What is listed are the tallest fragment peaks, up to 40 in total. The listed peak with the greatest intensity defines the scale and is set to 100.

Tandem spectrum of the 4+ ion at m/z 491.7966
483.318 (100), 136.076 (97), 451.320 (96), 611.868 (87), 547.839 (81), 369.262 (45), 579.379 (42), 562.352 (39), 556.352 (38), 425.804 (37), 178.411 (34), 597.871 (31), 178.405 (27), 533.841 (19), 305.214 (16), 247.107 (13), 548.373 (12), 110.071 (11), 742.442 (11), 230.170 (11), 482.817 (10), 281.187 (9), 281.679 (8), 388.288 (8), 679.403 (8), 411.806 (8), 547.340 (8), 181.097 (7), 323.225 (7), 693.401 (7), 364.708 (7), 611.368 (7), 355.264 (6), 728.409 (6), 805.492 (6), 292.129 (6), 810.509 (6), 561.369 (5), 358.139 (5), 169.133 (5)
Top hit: [TMTpro]-K[TMTpro]LDEQYQK[TMTpro], 99%
Modifications: a TMTpro tag on the N-terminus, a TMTpro tag on K1 and a TMTpro tag on K8
Monoisotopic mass: 1963.1560 Da
Protein: Prefoldin subunit 3 (VBP1, P61758)
Position in protein: 52-59
Neutral mass: 1963.157 Da
Order not fixed by the main ion series: none
Peak identities: {"136.076": "immonium Y", "281.679": "y2-NH3 2+", "292.129": "int QY", "305.214": "intact tag", "369.262": "b1 2+", "425.804": "b2 2+", "451.320": "y1", "483.318": "b3 2+", "547.839": "b4 2+", "561.369": "y2-H2O", "562.352": "y2-NH3", "579.379": "y2", "611.868": "b5 2+", "693.401": "b6 2+", "742.442": "y3"}

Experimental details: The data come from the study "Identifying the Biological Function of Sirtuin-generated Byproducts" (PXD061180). Sample source (organism): Homo sapiens. Cleavage enzyme: trypsin. Recorded with HCD fragmentation (instrument: Orbitrap Fusion Lumos).